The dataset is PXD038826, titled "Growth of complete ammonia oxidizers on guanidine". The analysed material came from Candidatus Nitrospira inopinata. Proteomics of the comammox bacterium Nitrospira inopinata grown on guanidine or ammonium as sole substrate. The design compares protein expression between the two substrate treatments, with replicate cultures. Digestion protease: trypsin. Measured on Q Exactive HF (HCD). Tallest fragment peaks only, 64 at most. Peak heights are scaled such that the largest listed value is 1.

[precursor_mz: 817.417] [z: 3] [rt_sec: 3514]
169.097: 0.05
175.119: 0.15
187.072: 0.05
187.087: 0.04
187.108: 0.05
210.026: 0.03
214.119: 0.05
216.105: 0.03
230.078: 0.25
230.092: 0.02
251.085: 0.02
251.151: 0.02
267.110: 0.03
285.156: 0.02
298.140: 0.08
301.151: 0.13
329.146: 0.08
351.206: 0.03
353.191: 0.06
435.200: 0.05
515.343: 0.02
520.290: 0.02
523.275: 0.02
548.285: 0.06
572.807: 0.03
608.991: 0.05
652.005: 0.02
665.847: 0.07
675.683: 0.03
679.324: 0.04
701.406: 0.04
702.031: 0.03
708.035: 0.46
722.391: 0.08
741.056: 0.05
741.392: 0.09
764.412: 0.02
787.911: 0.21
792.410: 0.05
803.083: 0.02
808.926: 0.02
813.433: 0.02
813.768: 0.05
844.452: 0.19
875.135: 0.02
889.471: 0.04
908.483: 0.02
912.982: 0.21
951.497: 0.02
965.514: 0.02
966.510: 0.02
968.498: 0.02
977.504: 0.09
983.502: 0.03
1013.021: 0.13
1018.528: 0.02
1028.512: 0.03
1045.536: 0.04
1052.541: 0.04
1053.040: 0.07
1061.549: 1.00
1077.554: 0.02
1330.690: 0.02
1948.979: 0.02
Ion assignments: 175.119 is y1 +R, 515.343 is y4 +AIR, 701.406 is y6 +GE, 351.206 is y6++, 1045.536 is y10, 523.275 is y10++, 572.807 is y11++ +V, 1330.690 is y12 +W, 665.847 is y12++, 722.391 is y13++ +I, 787.911 is y14++ +M, 844.452 is y15++ +L, 912.982 is y16++ +H, 977.504 is y17++ +E, 1013.021 is y18++ +A, 1061.549 is y19++ +P, 708.035 is y19+++, 741.056 is y20+++ +V, 230.078 is b2 +(carb)-AD, 329.146 is b3 +V, 1028.512 is y10-NH3, 968.498 is y17-H2O++, 1052.541 is y19-H2O++, 1053.040 is y19-NH3++, 301.151 is a3, 169.097 is int PA, 187.072 is int EG, 251.151 is int HL, 267.110 is int EH, 298.140 is int PAE, 435.200 is int PAEH, 548.285 is int PAEHL, 679.324 is int PAEHLM, 741.392 is y20+++ iso1
First choice: (carb)-ADVPAEHLMIWVGASEGEAIRR 85%
Monoisotopic mass: 2449.2172 Da | Bond coverage: 14 of 21 | Protein match: BFN domain-containing protein (NITINOP_2470, A0A0S4L0B7) | Residues: 36-57 | Species: Candidatus Nitrospira